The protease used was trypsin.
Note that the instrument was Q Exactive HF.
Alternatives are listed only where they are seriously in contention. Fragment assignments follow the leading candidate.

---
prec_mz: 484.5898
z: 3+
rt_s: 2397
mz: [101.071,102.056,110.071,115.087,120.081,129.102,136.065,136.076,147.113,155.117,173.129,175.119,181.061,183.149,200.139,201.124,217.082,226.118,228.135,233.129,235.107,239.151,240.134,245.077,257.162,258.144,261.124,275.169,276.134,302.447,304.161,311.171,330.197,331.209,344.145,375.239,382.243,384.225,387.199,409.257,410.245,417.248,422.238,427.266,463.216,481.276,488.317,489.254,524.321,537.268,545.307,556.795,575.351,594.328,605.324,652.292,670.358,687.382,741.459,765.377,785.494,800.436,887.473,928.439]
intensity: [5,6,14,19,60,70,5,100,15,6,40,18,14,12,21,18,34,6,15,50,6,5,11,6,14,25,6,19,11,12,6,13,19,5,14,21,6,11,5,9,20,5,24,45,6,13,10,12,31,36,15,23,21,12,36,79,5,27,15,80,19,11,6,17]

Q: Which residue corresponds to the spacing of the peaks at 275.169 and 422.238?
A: The distance between the peaks is 147.069, which fits the residue mass of phenylalanine (F), 147.068.

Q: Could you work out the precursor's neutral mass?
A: Applying (m/z − 1.00728) × 3 yields 1450.748 Da.

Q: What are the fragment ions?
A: y1 +K = 147.113; y2 +Q = 275.169; y3 +F = 422.238; y4 +D = 537.268; y5 +D = 652.292; y6 +L = 765.377; y7 +Y = 928.439; b2 +AK = 200.139; b4 +VQ = 427.266; b5 +P = 524.321; b6 +Y = 687.382; y1-H2O = 129.102; y2-H2O = 257.162; y2-NH3 = 258.144; b4-H2O = 409.257; b4-NH3 = 410.245; b6-NH3 = 670.358; int(QP) = 226.118; int(VQ) = 228.135; int(PY-CO) = 233.129; int(PY) = 261.124; int(FQ) = 276.134; int(LDD) = 344.145; imm. Q = 101.071; imm. F = 120.081; imm. Y = 136.076

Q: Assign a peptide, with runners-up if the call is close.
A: {"AKVQPYLDDFQK": "99%"}

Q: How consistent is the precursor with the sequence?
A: The mass error is +1.3 ppm, as the calculated m/z is 484.5892.

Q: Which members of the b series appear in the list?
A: b2, b4, b5 and b6.

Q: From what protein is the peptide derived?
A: Apolipoprotein A-I (APOA1, P02647), residues 119 to 130.